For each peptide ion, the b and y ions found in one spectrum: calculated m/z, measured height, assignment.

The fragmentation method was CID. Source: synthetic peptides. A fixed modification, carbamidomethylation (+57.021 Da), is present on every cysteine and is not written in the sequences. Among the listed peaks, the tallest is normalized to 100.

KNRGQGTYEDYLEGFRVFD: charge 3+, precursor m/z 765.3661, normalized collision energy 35
243.1452 1 b2
281.1132 5 y2
342.1792 5 y5^2
371.7014 2 b7^2
380.1816 1 y3
399.2463 2 b3
435.2112 2 y7^2
453.2330 6 b8^2
456.2677 3 b4
491.7533 2 y8^2
517.7543 12 b9^2
536.2827 19 y4
573.2849 1 y9^2
575.2678 45 b10^2
584.3263 6 b5
630.7984 5 y10^2
641.3478 4 b6
656.7994 26 b11^2
683.3511 19 y5
695.3197 7 y11^2
713.3415 82 b12^2
740.3726 93 y6
742.3954 15 b7
777.8628 31 b13^2
806.3735 14 b14^2
855.8859 2 y14^2
869.4152 100 y7
879.9077 20 b15^2
905.4588 6 b8
919.9152 1 y15^2
948.4260 3 y16^2
957.9583 32 b16^2
982.4993 45 y8
1007.4925 54 b17^2
1026.4766 5 y17^2
1034.5013 6 b9
1081.0267 9 b18^2
1083.4979 25 y18^2
1145.5626 33 y9
1149.5283 9 b10
1260.5895 11 y10
1312.5917 3 b11
1389.6321 4 y11
1552.6954 1 y12

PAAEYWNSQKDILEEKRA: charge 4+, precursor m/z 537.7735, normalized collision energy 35
169.0972 3 b2
187.6292 2 y3^2
240.1343 2 b3
246.1561 2 y2
252.1505 3 y4^2
316.6718 1 y5^2
369.1768 4 b4
373.2138 4 y6^2
374.2510 5 y3
410.5665 1 y10^3
429.7558 14 y7^2
439.5771 5 y11^3
477.5914 3 y12^3
487.2693 5 y8^2
503.2936 9 y4
532.2402 3 b5
551.3168 3 y9^2
588.2776 3 b10^2
593.9724 19 y14^3
615.3461 5 y10^2
632.3362 16 y5
634.9792 6 b16^3
636.9865 18 y15^3
645.7911 26 b11^2
658.8621 16 y11^2
660.6656 100 y16^3
684.3446 52 y17^3
687.0129 5 b17^3
702.3331 6 b12^2
715.8835 12 y12^2
718.3195 4 b6
745.4203 5 y6
758.8752 1 b13^2
808.9232 10 y13^2
823.3965 1 b14^2
858.5043 2 y7
890.4548 9 y14^2
954.9761 3 y15^2
973.5313 1 y8

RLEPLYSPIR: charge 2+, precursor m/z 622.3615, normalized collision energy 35
175.1190 3 y1
270.1924 10 b2
374.7213 1 y6^2
385.2558 7 y3
399.2350 50 b3
430.2372 2 b7^2
472.2878 7 y4
496.2878 1 b4
535.3057 1 b9^2
544.3110 1 y9^2
609.3719 10 b5
635.3511 5 y5
748.4352 2 y6
772.4352 17 b6
845.4880 100 y7
859.4672 32 b7
956.5200 3 b8
974.5306 12 y8
1069.6040 27 b9
1087.6146 19 y9

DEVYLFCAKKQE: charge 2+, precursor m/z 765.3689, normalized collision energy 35
245.0768 22 b2
276.1190 8 y2
344.1452 25 b3
382.1920 2 y6^2
404.2140 28 y3
455.7262 6 y7^2
507.2086 26 b4
512.2682 9 y8^2
532.3090 19 y4
593.7999 60 y9^2
603.3461 23 y5
620.2926 27 b5
627.8130 8 b10^2
643.3341 48 y10^2
691.8423 68 b11^2
707.8554 65 y11^2
767.3610 3 b6
910.4451 100 y7
927.3917 10 b7
998.4288 15 b8
1023.5292 64 y8
1126.5238 7 b9
1186.5925 29 y9
1254.6188 51 b10
1285.6609 4 y10

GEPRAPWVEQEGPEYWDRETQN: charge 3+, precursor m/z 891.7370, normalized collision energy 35
284.1241 3 b3
440.2252 7 b4
447.2350 9 b8^2
474.7121 7 y7^2
491.2096 3 y4
511.2623 21 b5
556.2438 4 y8^2
575.7856 20 b10^2
608.3151 8 b6
640.3069 38 b11^2
647.3107 14 y5
668.8177 29 b12^2
669.2914 50 y10^2
697.8022 21 y11^2
717.3441 8 b13^2
762.3376 29 y6
781.8654 29 b14^2
794.3944 26 b7
826.3528 47 y13^2
863.3970 89 b15^2
893.4628 5 b8
940.4083 9 y15^2
948.4170 36 y7
956.4366 49 b16^2
1013.9501 39 b17^2
1022.5054 25 b9
1033.4480 18 y16^2
1092.0007 36 b18^2
1111.4803 14 y8
1117.4929 9 y18^2
1150.5640 18 b10
1156.5220 86 b19^2
1195.5435 4 y19^2
1207.0458 100 b20^2
1244.0698 11 y20^2
1271.0751 28 b21^2
1279.6066 33 b11
1308.5911 3 y21^2
1336.6281 29 b12
1337.5757 22 y10
1394.5972 12 y11
1523.6398 1 y12
1562.7234 3 b14

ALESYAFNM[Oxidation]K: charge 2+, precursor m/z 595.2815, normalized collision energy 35
185.1284 15 b2
294.1482 7 y2
314.1711 15 b3
395.1836 3 y6^2
401.2031 14 b4
408.1911 66 y3
503.2209 44 y8^2
555.2595 87 y4
559.7630 9 y9^2
564.2664 32 b5
626.2966 100 y5
635.3035 24 b6
782.3719 23 b7
789.3600 36 y6
876.3920 66 y7
896.4149 3 b8
1005.4346 52 y8
1043.4503 10 b9

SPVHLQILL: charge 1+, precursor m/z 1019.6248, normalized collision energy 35
421.2194 4 b4
534.3035 14 b5
662.3621 28 b6
736.4716 23 y6
775.4461 86 b7
835.5400 4 y7
888.5302 100 b8

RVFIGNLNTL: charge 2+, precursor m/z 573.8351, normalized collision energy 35
233.1496 9 y2
256.1768 3 b2
347.1925 5 y3
400.7425 1 b7^2
403.2452 11 b3
457.7640 2 b8^2
460.2766 4 y4
508.2878 100 b9^2
516.3293 17 b4
631.3409 9 y6
687.3937 8 b6
744.4250 9 y7
800.4777 18 b7
891.4935 3 y8
914.5207 17 b8
1015.5684 5 b9

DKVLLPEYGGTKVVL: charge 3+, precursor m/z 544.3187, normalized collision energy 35
228.6445 2 b4^2
231.1703 8 y2
308.7050 2 y6^2
330.2387 1 y3
398.2342 2 b7^2
418.7475 10 y8^2
456.2816 6 b4
458.3337 3 y4
479.7658 15 b8^2
508.2766 15 b9^2
531.7951 23 y10^2
559.3813 2 y5
569.3657 17 b5
587.3112 1 b11^2
588.3372 8 y11^2
616.4028 6 y6
644.8792 4 y12^2
651.3586 8 b12^2
666.4185 2 b6
673.4243 10 y7
694.4134 4 y13^2
700.8928 48 b13^2
750.4271 100 b14^2
758.4609 2 y14^2
795.4611 7 b7
836.4876 2 y8
958.5244 2 b8